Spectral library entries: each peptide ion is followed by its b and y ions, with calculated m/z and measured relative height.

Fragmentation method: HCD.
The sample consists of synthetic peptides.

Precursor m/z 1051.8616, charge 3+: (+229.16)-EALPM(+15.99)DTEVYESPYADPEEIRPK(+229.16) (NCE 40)
359.213 29 (b1)
371.760 9 (y4 2+)
376.276 5 (y1)
430.250 62 (b2)
436.282 4 (y5 2+)
473.328 37 (y2)
543.334 100 (b3)
549.329 52 (y7 2+)
629.430 3 (y3)
640.387 3 (b4)
742.514 17 (y4)
772.420 4 (y11 2+)
787.422 6 (b5)
815.936 2 (y12 2+)
871.556 6 (y5)
902.449 6 (b6)
1000.599 2 (y6)
1003.497 2 (b7)
1097.652 93 (y7)
1132.539 8 (b8)
1212.679 5 (y8)
1231.608 2 (b9)
1283.716 4 (y9)
1446.779 3 (y10)
1543.832 10 (y11)
1630.864 4 (y12)
1759.906 2 (y13)
1922.970 2 (y14)

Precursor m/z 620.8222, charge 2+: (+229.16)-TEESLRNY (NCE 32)
182.081 9 (y1)
296.124 14 (y2)
331.218 14 (b1)
452.225 5 (y3)
460.260 32 (b2)
473.264 100 (b6 2+)
530.285 55 (b7 2+)
565.309 9 (y4)
589.303 59 (b3)
652.341 41 (y5)
676.335 77 (b4)
781.384 32 (y6)
789.419 50 (b5)
910.427 27 (y7)

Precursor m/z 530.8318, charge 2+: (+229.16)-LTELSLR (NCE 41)
175.119 100 (y1)
288.203 10 (y2)
343.254 38 (b1)
375.235 7 (y3)
444.302 30 (b2)
488.319 21 (y4)

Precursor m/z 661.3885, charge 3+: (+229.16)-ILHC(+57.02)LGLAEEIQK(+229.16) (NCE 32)
252.671 2 (y2 2+)
297.202 7 (b3 2+)
309.213 2 (y3 2+)
343.254 4 (b1)
376.276 31 (y1)
377.218 42 (b4 2+)
433.760 18 (b5 2+)
456.338 11 (b2)
462.270 100 (b6 2+)
504.334 59 (y2)
518.812 36 (b7 2+)
554.331 27 (b8 2+)
593.397 22 (b3)
617.418 33 (y3)
618.852 24 (b9 2+)
683.374 32 (b10 2+)
739.916 3 (b11 2+)
746.461 26 (y4)
753.428 7 (b4)
866.512 5 (b5)
875.504 28 (y5)
923.533 8 (b6)
946.541 26 (y6)
1036.617 5 (b7)
1059.625 4 (y7)
1107.655 3 (b8)
1116.646 11 (y8)
1229.730 2 (y9)
1236.697 2 (b9)
1365.740 2 (b10)

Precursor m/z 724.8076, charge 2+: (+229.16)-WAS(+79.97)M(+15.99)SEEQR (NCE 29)
175.119 41 (y1)
303.178 100 (y2)
398.169 4 (y6 2+)
416.250 38 (b1)
432.220 36 (y3)
487.287 27 (b2)
561.263 12 (y4)
648.295 18 (y5)
795.330 18 (y6)
801.320 5 (b4)
962.328 4 (y7)
1017.395 5 (b6)
1146.438 14 (b7)
1274.496 4 (b8)

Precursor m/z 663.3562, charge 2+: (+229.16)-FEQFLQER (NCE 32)
175.119 100 (y1)
304.162 8 (y2)
377.239 68 (b1)
432.220 9 (y3)
506.281 41 (b2)
545.304 8 (y4)
634.340 51 (b3)
692.373 14 (y5)
781.408 62 (b4)
820.431 30 (y6)
894.492 51 (b5)
949.474 26 (y7)
1022.551 28 (b6)
1151.593 36 (b7)

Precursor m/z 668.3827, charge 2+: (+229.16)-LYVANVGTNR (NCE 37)
175.119 69 (y1)
289.162 8 (y2)
343.254 82 (b1)
390.210 4 (y3)
447.231 13 (y4)
506.318 63 (b2)
546.299 10 (y5)
605.386 51 (b3)
660.342 34 (y6)
676.423 44 (b4)
731.379 45 (y7)
790.466 81 (b5)
830.448 39 (y8)
889.534 21 (b6)
946.556 16 (b7)
993.511 100 (y9)
1047.604 6 (b8)

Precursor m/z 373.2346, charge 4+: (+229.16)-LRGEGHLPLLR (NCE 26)
175.119 4 (y1)
249.674 36 (y4 2+)
288.203 7 (y2)
293.838 10 (b6 3+)
306.216 2 (y5 2+)
343.213 1 (b4 2+)
371.724 6 (b5 2+)
401.287 12 (y3)
440.254 100 (b6 2+)
496.796 15 (b7 2+)
498.340 50 (y4)
611.424 1 (y5)
742.441 2 (b5)
879.500 3 (b6)